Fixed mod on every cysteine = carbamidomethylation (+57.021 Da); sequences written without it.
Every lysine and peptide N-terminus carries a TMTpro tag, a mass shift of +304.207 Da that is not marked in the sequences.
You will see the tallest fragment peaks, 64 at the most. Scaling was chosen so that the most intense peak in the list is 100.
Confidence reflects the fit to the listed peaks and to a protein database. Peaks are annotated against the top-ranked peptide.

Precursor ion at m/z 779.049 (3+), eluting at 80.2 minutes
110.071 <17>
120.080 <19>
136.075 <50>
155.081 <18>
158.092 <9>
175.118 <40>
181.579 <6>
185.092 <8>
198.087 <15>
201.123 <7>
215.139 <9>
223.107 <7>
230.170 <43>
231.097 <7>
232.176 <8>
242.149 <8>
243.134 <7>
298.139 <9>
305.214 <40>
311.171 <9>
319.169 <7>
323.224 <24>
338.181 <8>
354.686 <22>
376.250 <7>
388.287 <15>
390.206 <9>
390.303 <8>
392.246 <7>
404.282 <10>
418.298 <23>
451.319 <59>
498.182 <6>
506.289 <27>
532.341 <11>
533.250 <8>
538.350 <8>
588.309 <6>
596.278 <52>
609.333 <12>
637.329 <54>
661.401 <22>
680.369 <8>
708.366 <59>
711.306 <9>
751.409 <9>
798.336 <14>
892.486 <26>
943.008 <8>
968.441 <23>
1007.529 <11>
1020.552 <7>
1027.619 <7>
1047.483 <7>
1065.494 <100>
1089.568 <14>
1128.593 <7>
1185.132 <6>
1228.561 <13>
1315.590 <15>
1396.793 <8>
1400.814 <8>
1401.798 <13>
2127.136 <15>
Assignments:
175.118	y1
596.278	y5
711.306	y6
798.336	y7
968.441	y9
1065.494	y10
533.250	y10 2+
1228.561	y11
1315.590	y12
392.246	b1
506.289	b2
637.329	b3
708.366	b4
892.486	b6
1020.552	b7
158.092	y1-NH3
1047.483	y10-H2O
1089.568	b8-H2O
609.333	a3
680.369	a4
155.081	internal PG
201.123	internal LS
242.149	internal LQ
136.075	Y immonium
305.214	intact tag
Candidates: {"SNMAALQSYPGLSDSGYNR": "firm, 99%"}
Modifications: only the fixed ones | Chemical formula: C93[13C]7H156N26[15N]2O34S | Monoisotopic mass: 2334.1235 Da

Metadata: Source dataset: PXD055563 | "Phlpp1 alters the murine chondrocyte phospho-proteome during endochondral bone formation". Species: Mus musculus. Conditions of this sample: material: chondrocytes; extract: total protein (unenriched); fraction: 04. Enzyme used for proteolysis: trypsin. Tandem mass spectra were obtained on Orbitrap Fusion Lumos.